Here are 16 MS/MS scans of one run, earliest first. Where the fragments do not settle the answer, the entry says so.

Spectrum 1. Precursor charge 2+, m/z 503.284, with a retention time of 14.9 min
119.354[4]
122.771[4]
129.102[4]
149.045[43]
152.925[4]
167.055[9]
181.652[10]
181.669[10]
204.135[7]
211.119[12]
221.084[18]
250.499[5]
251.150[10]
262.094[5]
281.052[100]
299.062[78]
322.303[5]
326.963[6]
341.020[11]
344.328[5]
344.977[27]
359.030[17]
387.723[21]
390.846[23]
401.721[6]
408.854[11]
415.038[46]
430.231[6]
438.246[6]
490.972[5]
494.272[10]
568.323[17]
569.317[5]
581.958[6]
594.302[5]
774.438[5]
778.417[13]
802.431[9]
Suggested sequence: ARPVSGPHGK, probability 0.90
Backbone bonds with an ion: 4 of 9
From protein: Probable oxidoreductase (Rv3777, P72043)
Marked peaks:
204.135	y2
438.246	y4
778.417	y8
568.323	b6
802.431	b8
401.721	b8++
430.231	b9++
129.102	y1-H2O
211.119	b2-NH3
774.438	a8
494.272	precursor-H2O++

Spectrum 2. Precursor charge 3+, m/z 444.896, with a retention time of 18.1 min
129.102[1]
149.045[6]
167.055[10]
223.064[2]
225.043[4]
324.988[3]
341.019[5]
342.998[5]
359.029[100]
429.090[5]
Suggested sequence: QISEKEEADRK, probability 0.60
Marked peaks:
129.102	y1-H2O

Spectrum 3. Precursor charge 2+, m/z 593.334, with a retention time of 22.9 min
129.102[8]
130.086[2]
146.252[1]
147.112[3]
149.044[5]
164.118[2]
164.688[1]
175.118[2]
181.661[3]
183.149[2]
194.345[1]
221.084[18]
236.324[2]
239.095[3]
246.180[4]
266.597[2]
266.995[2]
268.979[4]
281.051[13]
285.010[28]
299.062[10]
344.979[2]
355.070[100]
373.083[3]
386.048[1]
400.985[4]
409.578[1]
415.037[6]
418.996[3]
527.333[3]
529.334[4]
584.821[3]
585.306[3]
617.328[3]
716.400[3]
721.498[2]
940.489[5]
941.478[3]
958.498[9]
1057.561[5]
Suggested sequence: KVNQVNQEVK, probability 0.90
Backbone bonds with an ion: 6 of 9
From protein: Probable respiratory nitrate reductase (Beta chain) NarH (narH, O06560)
Marked peaks:
147.112	y1
246.180	y2
617.328	y5
716.400	y6
958.498	y8
1057.561	y9
940.489	b8
129.102	y1-H2O
130.086	y1-NH3
941.478	y8-NH3
584.821	precursor-NH3++

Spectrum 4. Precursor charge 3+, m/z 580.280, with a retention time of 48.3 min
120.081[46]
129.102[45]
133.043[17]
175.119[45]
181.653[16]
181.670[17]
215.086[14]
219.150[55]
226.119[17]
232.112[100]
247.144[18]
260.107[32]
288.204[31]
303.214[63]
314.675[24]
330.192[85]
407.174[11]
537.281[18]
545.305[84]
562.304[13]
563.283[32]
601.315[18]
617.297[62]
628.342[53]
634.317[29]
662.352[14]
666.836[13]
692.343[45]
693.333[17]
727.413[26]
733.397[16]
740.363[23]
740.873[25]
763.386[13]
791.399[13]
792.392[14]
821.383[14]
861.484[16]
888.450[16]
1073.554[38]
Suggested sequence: C[Carbamidomethyl]VFVC[Carbamidomethyl]PDKVSEDKR, probability 0.99
Backbone bonds with an ion: 9 of 13
From protein: Probable cystathionine beta-synthase Rv1077 (cbs, P9WP51)
Marked peaks:
175.119	y1
303.214	y2
634.317	y5
733.397	y6
861.484	y7
1073.554	y9
537.281	y9++
617.297	y10++
666.836	y11++
740.363	y12++
260.107	b2
407.174	b3
133.043	a1
232.112	a2
219.150	int VF-CO
247.144	int VF
120.081	imm F

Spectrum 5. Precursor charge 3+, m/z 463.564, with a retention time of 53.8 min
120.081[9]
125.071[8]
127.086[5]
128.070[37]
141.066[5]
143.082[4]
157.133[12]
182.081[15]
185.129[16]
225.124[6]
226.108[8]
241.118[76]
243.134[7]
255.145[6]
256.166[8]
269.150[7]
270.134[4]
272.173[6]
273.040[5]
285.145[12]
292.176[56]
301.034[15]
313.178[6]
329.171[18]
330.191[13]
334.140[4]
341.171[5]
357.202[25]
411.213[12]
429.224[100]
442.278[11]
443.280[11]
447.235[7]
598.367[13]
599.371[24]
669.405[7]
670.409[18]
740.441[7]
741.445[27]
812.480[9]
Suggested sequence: C[Carbamidomethyl]M[Oxidation]GGAIQAQLAPR, probability 0.60
Marked peaks:
272.173	y2
255.145	y2-NH3
Likely also present: LAAAGVAVPR, 2+, precursor 462.79. Ions: b2 185.129, b3 256.166, y4 442.278, y6 598.367, y7 669.405, y8 740.441

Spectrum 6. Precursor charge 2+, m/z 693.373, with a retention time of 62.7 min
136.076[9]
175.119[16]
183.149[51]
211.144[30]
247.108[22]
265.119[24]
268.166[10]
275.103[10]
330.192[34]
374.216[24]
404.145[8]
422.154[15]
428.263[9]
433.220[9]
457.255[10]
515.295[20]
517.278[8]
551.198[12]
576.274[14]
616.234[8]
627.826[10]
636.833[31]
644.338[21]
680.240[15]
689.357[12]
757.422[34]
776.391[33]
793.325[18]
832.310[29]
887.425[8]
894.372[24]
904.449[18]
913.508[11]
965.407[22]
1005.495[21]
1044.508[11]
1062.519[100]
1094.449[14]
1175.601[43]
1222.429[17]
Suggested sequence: LPIGTQSLSDAQR, probability 0.99
Backbone bonds with an ion: 10 of 12
From protein: Uncharacterized protein Rv1486c (Rv1486c, P9WLX3)
Marked peaks:
175.119	y1
374.216	y3
576.274	y5
689.357	y6
776.391	y7
904.449	y8
1005.495	y9
1062.519	y10
1175.601	y11
636.833	y12++
211.144	b2
887.425	y8-NH3
1044.508	y10-H2O
627.826	y12-H2O++
183.149	a2
268.166	int PIG
Likely also present: RGGDDDSEMSDGVLESGPVR, 3+, precursor 693.31. Ions: y4 428.263, y5 515.295, b6 616.234, y6 644.338, y7 757.422, b8 832.310, y9 913.508, b12 1222.429

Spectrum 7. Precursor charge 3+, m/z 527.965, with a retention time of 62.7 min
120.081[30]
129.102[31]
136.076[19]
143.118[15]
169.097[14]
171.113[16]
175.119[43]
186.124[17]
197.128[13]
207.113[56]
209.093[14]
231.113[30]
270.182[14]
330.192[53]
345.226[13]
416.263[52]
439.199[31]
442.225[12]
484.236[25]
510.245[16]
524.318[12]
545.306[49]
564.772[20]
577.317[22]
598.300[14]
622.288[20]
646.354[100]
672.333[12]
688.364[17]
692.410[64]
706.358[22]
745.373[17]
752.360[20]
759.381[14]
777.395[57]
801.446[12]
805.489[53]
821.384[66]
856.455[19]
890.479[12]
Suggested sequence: VAGKPAPALMTEAVAR, probability 0.99
Backbone bonds with an ion: 9 of 15
From protein: D-glycerol 3-phosphate phosphatase (Rv1692, O33194)
Marked peaks:
175.119	y1
345.226	y3
416.263	y4
545.306	y5
646.354	y6
777.395	y7
890.479	y8
171.113	b2
524.318	b6
692.410	b8
805.489	b9
759.381	y7-H2O
143.118	a2
169.097	int PA
186.124	int GK

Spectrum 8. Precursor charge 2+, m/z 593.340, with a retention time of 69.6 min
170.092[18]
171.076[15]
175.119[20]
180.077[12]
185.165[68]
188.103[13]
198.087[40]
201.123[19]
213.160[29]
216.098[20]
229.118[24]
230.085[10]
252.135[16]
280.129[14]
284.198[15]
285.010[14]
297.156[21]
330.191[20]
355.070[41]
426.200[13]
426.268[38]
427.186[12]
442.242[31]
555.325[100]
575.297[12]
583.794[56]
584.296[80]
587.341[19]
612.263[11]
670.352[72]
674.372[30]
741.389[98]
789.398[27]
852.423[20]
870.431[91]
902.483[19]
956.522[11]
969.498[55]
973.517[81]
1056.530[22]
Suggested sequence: IVALDSPTELK, probability 0.99
Backbone bonds with an ion: 5 of 10
From protein: Fluoroquinolones export ATP-binding protein Rv2688c (Rv2688c, P9WQL7)
Marked peaks:
587.341	y5
674.372	y6
789.398	y7
902.483	y8
973.517	y9
213.160	b2
284.198	b3
185.165	a2

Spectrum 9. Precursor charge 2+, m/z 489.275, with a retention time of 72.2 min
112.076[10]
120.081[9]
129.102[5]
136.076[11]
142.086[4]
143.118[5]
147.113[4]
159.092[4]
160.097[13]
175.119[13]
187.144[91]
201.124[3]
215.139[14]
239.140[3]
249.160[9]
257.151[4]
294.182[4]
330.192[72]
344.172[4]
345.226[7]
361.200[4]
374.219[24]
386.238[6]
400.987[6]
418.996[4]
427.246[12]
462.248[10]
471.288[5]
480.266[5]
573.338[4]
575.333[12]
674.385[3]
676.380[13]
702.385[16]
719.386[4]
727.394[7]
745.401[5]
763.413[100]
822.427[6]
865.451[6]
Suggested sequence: TLSTLTWR, probability 0.99
Backbone bonds with an ion: 6 of 7
From protein: Conserved protein (Rv3038c, I6YAZ1)
Marked peaks:
175.119	y1
361.200	y2
462.248	y3
575.333	y4
676.380	y5
763.413	y6
215.139	b2
344.172	y2-NH3
745.401	y6-H2O
187.144	a2
201.124	int LS
159.092	imm W

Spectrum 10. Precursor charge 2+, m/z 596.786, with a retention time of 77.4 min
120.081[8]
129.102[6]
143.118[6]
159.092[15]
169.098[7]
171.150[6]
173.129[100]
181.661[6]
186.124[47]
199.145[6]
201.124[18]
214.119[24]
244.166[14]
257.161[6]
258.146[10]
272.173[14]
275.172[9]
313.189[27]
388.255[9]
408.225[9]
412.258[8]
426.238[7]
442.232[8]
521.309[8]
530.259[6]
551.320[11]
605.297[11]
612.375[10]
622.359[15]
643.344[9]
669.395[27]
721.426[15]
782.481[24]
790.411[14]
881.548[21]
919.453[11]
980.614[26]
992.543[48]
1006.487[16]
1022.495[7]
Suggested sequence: WSEFLEEPR, probability 0.90
Backbone bonds with an ion: 6 of 8
From protein: Polyketide synthase Pks13 (pks13, I6X8D2)
Marked peaks:
272.173	y2
530.259	y4
643.344	y5
790.411	y6
919.453	y7
1006.487	y8
120.081	imm F
159.092	imm W
Likely also present: NVVVLGPGTIPK, 2+, precursor 597.37. Ions: b2 214.119, y2 244.166, b3 313.189, b4 412.258, y6 612.375, y7 669.395, y8 782.481, y9 881.548, y10 980.614

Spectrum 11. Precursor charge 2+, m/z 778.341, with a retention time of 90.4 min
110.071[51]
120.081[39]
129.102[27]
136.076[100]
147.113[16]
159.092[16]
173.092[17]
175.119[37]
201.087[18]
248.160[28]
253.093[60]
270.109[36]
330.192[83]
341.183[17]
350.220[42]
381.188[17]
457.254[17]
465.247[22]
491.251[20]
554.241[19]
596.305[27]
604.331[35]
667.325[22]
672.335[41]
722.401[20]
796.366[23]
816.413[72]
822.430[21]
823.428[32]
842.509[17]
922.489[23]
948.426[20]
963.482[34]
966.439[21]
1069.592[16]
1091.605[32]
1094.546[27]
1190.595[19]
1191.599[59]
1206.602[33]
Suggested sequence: AVHDMLETSYFDAG, probability 0.60
Marked peaks:
554.241	b5
667.325	b6
796.366	b7
966.439	b9-H2O
110.071	imm H
120.081	imm F
136.076	imm Y
Likely also present: VLHDKFPDLNETK, 2+, precursor 778.41. Ions: y1 147.113, y2 248.160, b3 350.220, b4 465.247, y5 604.331, y7 816.413, y8 963.482, y10 1206.602

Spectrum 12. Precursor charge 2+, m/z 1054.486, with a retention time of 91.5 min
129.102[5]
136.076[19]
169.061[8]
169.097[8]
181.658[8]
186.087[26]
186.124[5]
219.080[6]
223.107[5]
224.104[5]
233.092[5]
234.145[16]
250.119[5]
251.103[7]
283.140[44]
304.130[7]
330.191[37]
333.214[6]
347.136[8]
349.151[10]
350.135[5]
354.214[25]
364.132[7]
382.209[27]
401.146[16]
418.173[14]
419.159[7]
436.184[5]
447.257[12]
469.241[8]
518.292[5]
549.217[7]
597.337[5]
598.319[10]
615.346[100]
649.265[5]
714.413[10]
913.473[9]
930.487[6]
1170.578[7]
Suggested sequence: ANYSMVFDSYSEVPANVSK, probability 0.99
Backbone bonds with an ion: 10 of 18
From protein: Elongation factor G (fusA, P9WNM7)
Marked peaks:
234.145	y2
333.214	y3
447.257	y4
518.292	y5
615.346	y6
714.413	y7
930.487	y9
186.087	b2
349.151	b3
436.184	b4
129.102	y1-H2O
597.337	y6-H2O
598.319	y6-NH3
169.061	b2-NH3
418.173	b4-H2O
419.159	b4-NH3
549.217	b5-H2O
649.265	b6-NH3
169.097	int PA
219.080	int SM
223.107	int YS-CO
233.092	int YS-H2O
251.103	int YS
283.140	int PAN
350.135	int FDS
382.209	int VPAN
469.241	int PANVS
136.076	imm Y

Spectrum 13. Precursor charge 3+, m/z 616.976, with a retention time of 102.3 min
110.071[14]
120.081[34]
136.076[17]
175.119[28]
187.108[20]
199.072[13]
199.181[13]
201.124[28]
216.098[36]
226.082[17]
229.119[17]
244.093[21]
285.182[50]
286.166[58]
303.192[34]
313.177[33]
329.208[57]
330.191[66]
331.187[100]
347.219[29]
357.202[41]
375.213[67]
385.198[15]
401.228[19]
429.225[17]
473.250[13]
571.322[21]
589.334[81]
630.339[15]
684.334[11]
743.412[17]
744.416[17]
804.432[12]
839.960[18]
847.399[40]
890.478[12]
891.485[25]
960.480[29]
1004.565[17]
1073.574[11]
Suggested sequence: NEIGFSQLLYDDHIGK, probability 0.90
Backbone bonds with an ion: 5 of 15
From protein: Aspartokinase (ask, P9WPX3)
Marked peaks:
684.334	y6
847.399	y7
960.480	y8
1073.574	y9
244.093	b2
187.108	y2-NH3
226.082	b2-H2O
216.098	a2
110.071	imm H
120.081	imm F
136.076	imm Y

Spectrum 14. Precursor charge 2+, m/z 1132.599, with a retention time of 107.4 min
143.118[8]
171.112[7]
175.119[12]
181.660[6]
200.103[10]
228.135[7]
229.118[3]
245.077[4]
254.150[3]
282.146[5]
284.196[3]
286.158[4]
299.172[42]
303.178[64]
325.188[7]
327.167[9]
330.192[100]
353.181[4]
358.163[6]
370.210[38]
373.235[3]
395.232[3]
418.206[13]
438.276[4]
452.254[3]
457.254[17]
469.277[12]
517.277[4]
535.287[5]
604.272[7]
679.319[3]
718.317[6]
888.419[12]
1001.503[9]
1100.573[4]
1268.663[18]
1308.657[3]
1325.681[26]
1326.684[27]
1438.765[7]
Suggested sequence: AVQAVLDEIGPAVIGLNADDQR, probability 0.99
Backbone bonds with an ion: 15 of 21
From protein: Enolase (eno, P9WNL1)
Marked peaks:
175.119	y1
303.178	y2
418.206	y3
604.272	y5
718.317	y6
888.419	y8
1001.503	y9
1100.573	y10
1268.663	y12
1325.681	y13
1438.765	y14
171.112	b2
299.172	b3
370.210	b4
469.277	b5
1308.657	y13-NH3
282.146	b3-NH3
353.181	b4-NH3
452.254	b5-NH3
143.118	a2
200.103	int QA
228.135	int VQ
229.118	int LD
245.077	int DE
284.196	int AVL
325.188	int GPAV
358.163	int LDE
1326.684	y13 13C

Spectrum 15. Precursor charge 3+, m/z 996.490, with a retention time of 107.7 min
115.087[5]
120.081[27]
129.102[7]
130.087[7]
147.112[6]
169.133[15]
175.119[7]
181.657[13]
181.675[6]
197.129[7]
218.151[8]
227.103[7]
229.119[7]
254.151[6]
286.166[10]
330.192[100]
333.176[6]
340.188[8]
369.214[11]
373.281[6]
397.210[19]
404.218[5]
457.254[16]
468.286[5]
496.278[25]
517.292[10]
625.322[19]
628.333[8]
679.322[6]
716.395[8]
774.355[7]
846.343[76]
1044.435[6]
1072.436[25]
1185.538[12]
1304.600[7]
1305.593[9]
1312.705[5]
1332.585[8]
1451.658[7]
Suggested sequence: AVC[Carbamidomethyl]RDEDPELFFPVGNSGPALAQIADAK, probability 0.90
Backbone bonds with an ion: 12 of 27
From protein: Transcriptional regulator WhiB1 (whiB1, P9WF43)
Marked peaks:
147.112	y1
218.151	y2
333.176	y3
404.218	y4
517.292	y5
716.395	y7
628.333	y13++
1312.705	y14
846.343	b7
1072.436	b9
1185.538	b10
1332.585	b11
129.102	y1-H2O
130.087	y1-NH3
1304.600	a11
254.151	int PVG
340.188	int PEL
120.081	imm F
1305.593	a11 13C

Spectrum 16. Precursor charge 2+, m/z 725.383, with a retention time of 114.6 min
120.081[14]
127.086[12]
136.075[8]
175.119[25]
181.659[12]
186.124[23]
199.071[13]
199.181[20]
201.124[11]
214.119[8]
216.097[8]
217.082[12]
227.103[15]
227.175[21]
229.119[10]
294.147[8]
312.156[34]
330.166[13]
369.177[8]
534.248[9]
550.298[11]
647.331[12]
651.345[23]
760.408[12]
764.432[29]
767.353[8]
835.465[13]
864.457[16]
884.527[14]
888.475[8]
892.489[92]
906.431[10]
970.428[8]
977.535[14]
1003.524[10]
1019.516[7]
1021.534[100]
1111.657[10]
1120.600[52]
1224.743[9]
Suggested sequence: ESIVEGALTFLDR, probability 0.99
Backbone bonds with an ion: 9 of 12
From protein: Uncharacterized HTH-type transcriptional regulator Rv0681 (Rv0681, O53789)
Marked peaks:
175.119	y1
550.298	y4
651.345	y5
764.432	y6
835.465	y7
892.489	y8
1021.534	y9
1120.600	y10
217.082	b2
330.166	b3
1003.524	y9-H2O
199.071	b2-H2O
312.156	b3-H2O
201.124	int SI
229.119	int VE
120.081	imm F

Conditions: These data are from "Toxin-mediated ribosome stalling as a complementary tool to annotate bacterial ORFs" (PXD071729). Sample: Mycobacterium tuberculosis H37Rv. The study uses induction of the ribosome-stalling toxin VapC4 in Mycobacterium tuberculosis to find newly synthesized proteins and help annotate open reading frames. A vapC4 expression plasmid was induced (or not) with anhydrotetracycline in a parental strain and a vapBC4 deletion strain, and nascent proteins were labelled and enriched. Digest: trypsin. Acquisition instrument: Orbitrap Eclipse.